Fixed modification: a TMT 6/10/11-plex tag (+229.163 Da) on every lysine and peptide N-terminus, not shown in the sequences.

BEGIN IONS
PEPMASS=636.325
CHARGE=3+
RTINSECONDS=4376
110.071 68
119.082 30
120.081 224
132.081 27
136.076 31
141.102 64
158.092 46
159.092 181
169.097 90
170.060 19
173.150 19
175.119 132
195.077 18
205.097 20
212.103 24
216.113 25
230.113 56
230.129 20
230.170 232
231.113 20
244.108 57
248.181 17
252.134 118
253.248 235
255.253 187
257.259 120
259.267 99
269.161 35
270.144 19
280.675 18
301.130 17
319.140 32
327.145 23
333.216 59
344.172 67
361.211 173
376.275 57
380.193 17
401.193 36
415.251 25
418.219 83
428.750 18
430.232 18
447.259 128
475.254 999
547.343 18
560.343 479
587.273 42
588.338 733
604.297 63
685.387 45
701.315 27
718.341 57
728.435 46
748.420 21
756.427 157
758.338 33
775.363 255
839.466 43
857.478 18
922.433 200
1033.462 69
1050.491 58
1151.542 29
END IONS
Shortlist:
  MNIPATQFGNWGWR, near certain
Mods: only the fixed ones | Calculated monoisotopic mass: 1905.9511 Da | Matched intensity: 82% | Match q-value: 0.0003 | Species: Pisum sativum | Stretches of unproven order: G12-W13
Marked peaks: 175.119 (y1), 418.219 (y3), 604.297 (y4), 718.341 (y5), 775.363 (y6), 922.433 (y7), 1050.491 (y8), 1151.542 (y9), 361.211 (b1), 475.254 (b2), 588.338 (b3), 685.387 (b4), 756.427 (b5), 857.478 (b6), 158.092 (y1-NH3), 344.172 (y2-NH3), 401.193 (y3-NH3), 587.273 (y4-NH3), 701.315 (y5-NH3), 758.338 (y6-NH3), 1033.462 (y8-NH3), 839.466 (b6-H2O), 333.216 (a1), 447.259 (a2), 560.343 (a3), 728.435 (a5), 141.102 (internal PA-CO), 169.097 (internal PA), 205.097 (internal FG), 212.103 (internal TQ-H2O), 216.113 (internal WG-CO), 230.113 (internal TQ), 244.108 (internal WG), 252.134 (internal PAT-H2O), 270.144 (internal PAT), 301.130 (internal NW), 319.140 (internal FGN), 120.081 (imm(F)), 159.092 (imm(W)), 230.170 (tag ion)

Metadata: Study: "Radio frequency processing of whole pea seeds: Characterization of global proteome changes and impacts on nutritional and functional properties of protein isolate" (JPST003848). The specimen is from Lathyrus oleraceus subsp. oleraceus. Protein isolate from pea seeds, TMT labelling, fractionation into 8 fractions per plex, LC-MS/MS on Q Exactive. Recorded for this sample: material: seed protein isolate. Enzyme: trypsin. What were the spectra measured on? Q Exactive.